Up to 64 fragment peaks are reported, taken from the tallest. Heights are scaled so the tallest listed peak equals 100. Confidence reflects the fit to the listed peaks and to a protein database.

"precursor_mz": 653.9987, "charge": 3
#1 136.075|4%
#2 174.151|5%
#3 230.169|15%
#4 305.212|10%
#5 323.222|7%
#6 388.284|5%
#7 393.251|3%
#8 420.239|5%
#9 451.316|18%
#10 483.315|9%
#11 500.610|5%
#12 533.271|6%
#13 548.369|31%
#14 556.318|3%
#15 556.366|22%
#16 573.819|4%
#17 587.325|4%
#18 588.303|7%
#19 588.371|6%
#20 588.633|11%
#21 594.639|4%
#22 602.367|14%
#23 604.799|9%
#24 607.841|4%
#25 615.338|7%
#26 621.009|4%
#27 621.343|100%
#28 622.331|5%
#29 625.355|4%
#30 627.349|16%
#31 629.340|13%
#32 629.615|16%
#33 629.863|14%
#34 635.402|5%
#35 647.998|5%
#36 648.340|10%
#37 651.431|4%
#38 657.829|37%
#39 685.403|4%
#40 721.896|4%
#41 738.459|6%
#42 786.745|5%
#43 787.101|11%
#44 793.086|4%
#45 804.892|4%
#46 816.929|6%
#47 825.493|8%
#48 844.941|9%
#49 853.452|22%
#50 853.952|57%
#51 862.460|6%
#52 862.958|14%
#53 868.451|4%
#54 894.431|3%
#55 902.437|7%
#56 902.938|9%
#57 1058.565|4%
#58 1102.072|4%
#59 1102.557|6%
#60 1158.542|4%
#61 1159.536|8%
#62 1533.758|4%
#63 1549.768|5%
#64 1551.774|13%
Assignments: 451.316 (y1), 548.369 (y2), 635.402 (y3), 420.239 (b1), 1058.565 (y7-H3PO4), 607.841 (y8-H3PO4 2+), 721.896 (y10-H3PO4 2+), 657.829 (b9-H3PO4 2+), 621.343 (parent-H3PO4 3+), 647.998 (parent-H2O 3+), 305.212 (intact tag)
Putative peptide: [+304.2071]-DLDRPES[+79.9663]QSPK[+304.2071]
Estimated probability: 0.70
Alternative assignments: [+304.2071]-DLDRPESQS[+79.9663]PK[+304.2071] - 0.30
The site of the modification is ambiguous.
Protein match: General transcription factor 3C polypeptide 2 (GTF3C2, Q8WUA4)
Species: Homo sapiens

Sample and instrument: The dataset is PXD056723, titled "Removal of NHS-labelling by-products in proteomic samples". The study covers Homo sapiens and Bos taurus. Sample conditions: strain: Expi293; material: cell line tryptic peptides; treatment: pooled quench conditions; extract: phosphopeptide enriched (Zr IMAC); pooled channels: Tris, hydroxylamine, methylamine quench. Protease: trypsin. Fragmentation was carried out by HCD, with Orbitrap Ascend as the instrument.